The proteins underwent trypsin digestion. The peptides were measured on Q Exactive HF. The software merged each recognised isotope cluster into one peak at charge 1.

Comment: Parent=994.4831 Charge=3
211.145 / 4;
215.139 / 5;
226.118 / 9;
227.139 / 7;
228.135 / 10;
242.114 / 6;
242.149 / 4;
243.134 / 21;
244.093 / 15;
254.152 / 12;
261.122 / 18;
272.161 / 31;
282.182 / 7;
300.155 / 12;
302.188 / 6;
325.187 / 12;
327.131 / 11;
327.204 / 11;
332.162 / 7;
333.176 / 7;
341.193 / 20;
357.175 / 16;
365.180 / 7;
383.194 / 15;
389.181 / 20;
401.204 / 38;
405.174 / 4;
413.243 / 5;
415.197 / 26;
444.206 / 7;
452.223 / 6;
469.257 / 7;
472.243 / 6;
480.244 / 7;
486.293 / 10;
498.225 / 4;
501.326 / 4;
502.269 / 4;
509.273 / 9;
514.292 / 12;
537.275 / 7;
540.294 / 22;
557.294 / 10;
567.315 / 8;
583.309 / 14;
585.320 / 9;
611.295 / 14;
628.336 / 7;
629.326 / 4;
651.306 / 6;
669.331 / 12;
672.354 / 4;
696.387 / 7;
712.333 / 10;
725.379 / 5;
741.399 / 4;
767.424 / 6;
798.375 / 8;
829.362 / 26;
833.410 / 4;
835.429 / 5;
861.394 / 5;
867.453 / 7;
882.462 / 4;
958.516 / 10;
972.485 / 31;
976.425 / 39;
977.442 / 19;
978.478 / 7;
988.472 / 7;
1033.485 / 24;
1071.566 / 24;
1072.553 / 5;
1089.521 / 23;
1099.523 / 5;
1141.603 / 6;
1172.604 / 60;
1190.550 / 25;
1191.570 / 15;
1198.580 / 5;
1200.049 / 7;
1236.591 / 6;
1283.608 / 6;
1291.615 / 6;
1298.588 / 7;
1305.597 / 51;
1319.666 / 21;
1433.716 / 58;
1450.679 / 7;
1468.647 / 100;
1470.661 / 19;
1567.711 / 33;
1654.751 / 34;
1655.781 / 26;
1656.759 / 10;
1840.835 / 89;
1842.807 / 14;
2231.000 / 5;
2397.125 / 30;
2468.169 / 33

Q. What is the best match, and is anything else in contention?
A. TGLELASIENIWSVYDTLFC[+57.0215]EAQHGK
Posterior probability: 0.99

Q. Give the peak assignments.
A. 1468.647 is y12, 1840.835 is y15, 1305.597 is y11, 976.425 is y8, 401.204 is b4, 1654.751 is y14, 2468.169 is y21, 1567.711 is y13, 272.161 is b3, 2397.125 is y20, 829.362 is y7, 1190.550 is y10, 1089.521 is y9, 540.294 is y5, 243.134 is int LE, 341.193 is y3, 357.175 is int IEN, 383.194 is b4-H2O, 244.093 is int EN, 514.292 is b5, 254.152 is b3-H2O, 300.155 is int GLE, 669.331 is y6, 228.135 is int NI, 486.293 is a5, 585.320 is b6, 567.315 is b6-H2O, 469.257 is y4, 444.206 is int SIEN, 988.472 is p-H2O^3, 1141.603 is b11, 767.424 is b8-H2O, 452.223 is y4-NH3, 413.243 is int GLEL, 215.139 is int TL, 672.354 is b7

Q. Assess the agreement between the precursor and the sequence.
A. The calculated m/z equals 994.4832; accordingly, the error equals -0.1 ppm.

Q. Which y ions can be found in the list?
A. y3, y4, y5, y6, y7, y8, y9, y10, y11, y12, y13, y14, y15, y20 and y21.

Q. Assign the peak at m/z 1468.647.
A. At m/z 1468.647: y12, corresponding to the last 12 residues (YDTLFCEAQHGK), charge 1+.